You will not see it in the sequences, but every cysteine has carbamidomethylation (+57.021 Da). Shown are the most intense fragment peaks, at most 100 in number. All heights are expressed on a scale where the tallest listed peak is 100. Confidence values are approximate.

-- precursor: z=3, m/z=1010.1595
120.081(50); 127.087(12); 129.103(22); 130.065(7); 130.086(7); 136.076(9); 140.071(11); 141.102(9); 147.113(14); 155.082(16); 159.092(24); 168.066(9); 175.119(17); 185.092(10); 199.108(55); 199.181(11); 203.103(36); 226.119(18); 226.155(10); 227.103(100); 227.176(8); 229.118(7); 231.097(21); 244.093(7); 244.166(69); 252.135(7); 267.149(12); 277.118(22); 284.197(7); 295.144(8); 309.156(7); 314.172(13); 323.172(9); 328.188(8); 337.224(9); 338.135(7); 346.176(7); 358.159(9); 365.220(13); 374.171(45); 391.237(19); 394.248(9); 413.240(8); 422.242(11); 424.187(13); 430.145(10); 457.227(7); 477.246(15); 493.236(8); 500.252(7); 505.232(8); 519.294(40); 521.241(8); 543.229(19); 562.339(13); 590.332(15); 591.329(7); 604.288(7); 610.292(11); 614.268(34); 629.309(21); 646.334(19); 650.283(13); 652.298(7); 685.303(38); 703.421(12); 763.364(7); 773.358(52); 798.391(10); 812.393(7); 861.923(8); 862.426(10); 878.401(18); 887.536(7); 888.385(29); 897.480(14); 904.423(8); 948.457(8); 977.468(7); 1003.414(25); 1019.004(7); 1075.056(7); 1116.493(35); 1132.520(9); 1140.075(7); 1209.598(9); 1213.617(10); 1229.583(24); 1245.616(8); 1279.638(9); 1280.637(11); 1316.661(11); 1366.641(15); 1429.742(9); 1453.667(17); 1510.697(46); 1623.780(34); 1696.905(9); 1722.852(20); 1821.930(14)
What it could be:
* TEPEFFELDVVVLGSHLIDDYGNTYR (almost certain, 99%)
Intensity explained: 38% | Cleavages seen: 15 of 25 | Protein: Bifunctional UDP-N-acetylglucosamine 2-epimerase/N-acetylmannosamine kinase (GNE, Q9Y223) | Residues: 34-59 | Species: Homo sapiens | Residues the ladder does not order: T1-E2, P3-E7, L8-V10, G22-Y25
Explained peaks: 773.358 (y6), 120.081 (F immonium), 1510.697 (y13), 374.171 (internal-PEF), 203.103 (a2), 1116.493 (y9), 1623.780 (y14), 888.385 (y7), 1003.414 (y8), 1229.583 (y10), 231.097 (b2), 1722.852 (y15), 175.119 (y1), 1453.667 (y12), 1366.641 (y11), 1821.930 (y16), 314.172 (internal-DVV), 424.187 (internal-EFF), 650.283 (internal-PEFFE), 610.292 (y5), 862.426 (y15^2 iso1), 136.076 (Y immonium), 358.159 (internal-ELD), 328.188 (internal-LDV), 505.232 (internal-FELD), 861.923 (y15^2), 413.240 (internal-DVVV), 521.241 (internal-PEFF), 812.393 (y14^2), 763.364 (internal-PEFFEL), 1075.056 (y19^2), 457.227 (internal-ELDV)

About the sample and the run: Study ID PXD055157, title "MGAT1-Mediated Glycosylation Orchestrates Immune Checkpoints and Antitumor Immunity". Species: Homo sapiens. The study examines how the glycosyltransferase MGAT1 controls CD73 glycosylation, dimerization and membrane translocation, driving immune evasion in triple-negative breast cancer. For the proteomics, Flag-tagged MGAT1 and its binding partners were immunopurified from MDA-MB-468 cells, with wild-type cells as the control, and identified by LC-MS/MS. The sample: strain: MDA-MB-468; material: cell lysate; extract: anti-Flag immunopurification, on-bead digest. Peptides were produced with trypsin as the protease. Note that the data were acquired on Q Exactive Plus with HCD fragmentation.